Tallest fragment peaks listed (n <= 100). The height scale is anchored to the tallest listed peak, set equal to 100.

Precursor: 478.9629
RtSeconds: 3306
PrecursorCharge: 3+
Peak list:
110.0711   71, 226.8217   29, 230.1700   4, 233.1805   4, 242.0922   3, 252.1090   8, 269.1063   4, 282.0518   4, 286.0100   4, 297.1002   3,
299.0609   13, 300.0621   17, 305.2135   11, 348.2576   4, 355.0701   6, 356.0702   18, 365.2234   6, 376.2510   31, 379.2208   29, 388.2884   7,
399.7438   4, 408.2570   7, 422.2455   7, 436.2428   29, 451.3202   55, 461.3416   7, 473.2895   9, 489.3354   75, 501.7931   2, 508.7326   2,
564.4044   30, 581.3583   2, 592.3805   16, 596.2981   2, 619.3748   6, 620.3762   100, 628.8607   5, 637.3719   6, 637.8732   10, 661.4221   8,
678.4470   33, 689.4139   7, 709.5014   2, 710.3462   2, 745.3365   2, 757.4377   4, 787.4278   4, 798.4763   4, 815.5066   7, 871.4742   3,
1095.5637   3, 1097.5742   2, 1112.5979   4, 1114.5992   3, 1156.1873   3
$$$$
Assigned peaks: {"451.3202": "y1", "564.4044": "y2", "678.4470": "y3", "815.5066": "y4", "408.2570": "y4^2", "376.2510": "b1", "489.3354": "b2", "620.3762": "b3", "757.4377": "b4", "379.2208": "b4^2", "871.4742": "b5", "436.2428": "b5^2", "661.4221": "y3-NH3", "798.4763": "y4-NH3", "399.7438": "y4-NH3^2", "348.2576": "a1", "461.3416": "a2", "592.3805": "a3", "473.2895": "precursor-NH3^3", "252.1090": "int(HN)", "269.1063": "int(MH)", "110.0711": "immonium H", "305.2135": "tag ion"}
Call: (tmtpro)-ALMHNLK(tmtpro) (prob. 99%)
Elemental formula: C52[13C]14H113N13[15N]4O15S
Theoretical neutral mass: 1433.8674 Da
Matched intensity: 74%
Bonds covered: 6 of 6
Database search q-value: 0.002
Measured neutral mass: 1433.867 Da
Termini: one end was not made by the enzyme

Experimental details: Proteolysis was carried out with trypsin. Measured on Orbitrap Fusion Lumos.